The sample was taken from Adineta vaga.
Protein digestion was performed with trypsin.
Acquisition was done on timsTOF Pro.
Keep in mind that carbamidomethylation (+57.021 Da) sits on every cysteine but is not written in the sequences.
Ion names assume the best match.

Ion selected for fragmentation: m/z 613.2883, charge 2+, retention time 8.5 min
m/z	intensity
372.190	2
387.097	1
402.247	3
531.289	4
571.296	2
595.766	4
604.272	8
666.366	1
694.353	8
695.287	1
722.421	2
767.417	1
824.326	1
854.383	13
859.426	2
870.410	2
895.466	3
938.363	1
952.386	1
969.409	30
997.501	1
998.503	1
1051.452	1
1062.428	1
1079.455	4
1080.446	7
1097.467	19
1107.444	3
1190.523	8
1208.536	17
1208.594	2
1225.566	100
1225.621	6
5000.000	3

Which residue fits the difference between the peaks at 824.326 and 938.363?
Difference 114.037, in line with asparagine (N) (residue mass 114.043).

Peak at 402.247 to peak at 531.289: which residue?
Subtraction gives 129.042, which matches the residue mass of glutamate (E) (129.043).

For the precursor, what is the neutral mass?
Result 1224.562 Da; calc: (m/z − 1.00728) × 2.

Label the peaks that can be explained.
1225.566: precursor; 969.409: y7; 1097.467: y8; 854.383: y6; 694.353: y5; 1080.446: y8-NH3; 531.289: y4; 1079.455: y8-H2O; 402.247: y3; 372.190: b3; 938.363: b7; 824.326: b6; 1051.452: b8; 952.386: y7-NH3; 695.287: b5

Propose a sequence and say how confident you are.
KQDCYENIR
Confidence: 99%
Alternatives: n/a